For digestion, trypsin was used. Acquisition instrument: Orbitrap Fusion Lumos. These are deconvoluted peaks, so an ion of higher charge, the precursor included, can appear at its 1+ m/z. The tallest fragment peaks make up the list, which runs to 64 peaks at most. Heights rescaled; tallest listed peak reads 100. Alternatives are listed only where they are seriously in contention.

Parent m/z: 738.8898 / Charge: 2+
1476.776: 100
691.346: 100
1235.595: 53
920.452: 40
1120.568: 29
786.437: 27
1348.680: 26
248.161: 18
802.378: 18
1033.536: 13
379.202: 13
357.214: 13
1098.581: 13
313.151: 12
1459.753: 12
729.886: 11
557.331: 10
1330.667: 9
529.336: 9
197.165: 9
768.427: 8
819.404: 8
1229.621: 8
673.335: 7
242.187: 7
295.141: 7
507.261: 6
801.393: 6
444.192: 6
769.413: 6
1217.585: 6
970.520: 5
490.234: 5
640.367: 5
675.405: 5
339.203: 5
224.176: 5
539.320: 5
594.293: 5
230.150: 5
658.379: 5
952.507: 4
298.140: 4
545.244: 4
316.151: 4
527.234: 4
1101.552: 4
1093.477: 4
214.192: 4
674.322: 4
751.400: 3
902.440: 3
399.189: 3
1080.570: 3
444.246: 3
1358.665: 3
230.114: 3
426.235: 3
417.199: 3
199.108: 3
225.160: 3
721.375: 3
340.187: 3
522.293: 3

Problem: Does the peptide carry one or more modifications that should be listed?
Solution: Nope.

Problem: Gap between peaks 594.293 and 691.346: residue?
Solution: The separation is 97.053, consistent with proline (P) at residue mass 97.053.

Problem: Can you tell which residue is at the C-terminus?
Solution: It is lysine (K).

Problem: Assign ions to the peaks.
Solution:
y2 +TK 248.161
y3 +M 379.202
y4 +Q 507.261
y5 +S 594.293
y6 +P 691.346
y7 +Q 819.404
y8 +T 920.452
y9 +L 1033.536
y10 +S 1120.568
y11 +D 1235.595
y12 +L 1348.680
b2 +KL 242.187
b3 +D 357.214
b4 +S 444.246
b5 +L 557.331
b6 +T 658.379
b7 +Q 786.437
b9 +PS 970.520
b10 +Q 1098.581
b11 +M 1229.621
b12 +T 1330.667
y2-18 230.150
y4-17 490.234
y6-18 673.335
y6-17 674.322
y7-18 801.393
y7-17 802.378
y8-18 902.440
y11-18 1217.585
b2-18 224.176
b2-17 225.160
b3-18 339.203
b3-17 340.187
b4-18 426.235
b5-18 539.320
b6-18 640.367
b7-18 768.427
b7-17 769.413
b9-18 952.507
b10-18 1080.570
a2 214.192
a5 529.336
parent-18^2 729.886
parent 1476.776
internal-TQ 230.114
internal-QPS-18 295.141
internal-LDS-18 298.140
internal-QPS 313.151
internal-LDS 316.151
internal-DSLT 417.199
internal-PSQM 444.192

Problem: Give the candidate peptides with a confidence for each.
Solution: KLDSLTQPSQMTK (99%)

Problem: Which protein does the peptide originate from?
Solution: DNA-directed RNA polymerase I subunit RPA49 (RPA49, Q01080), residues 246 to 258.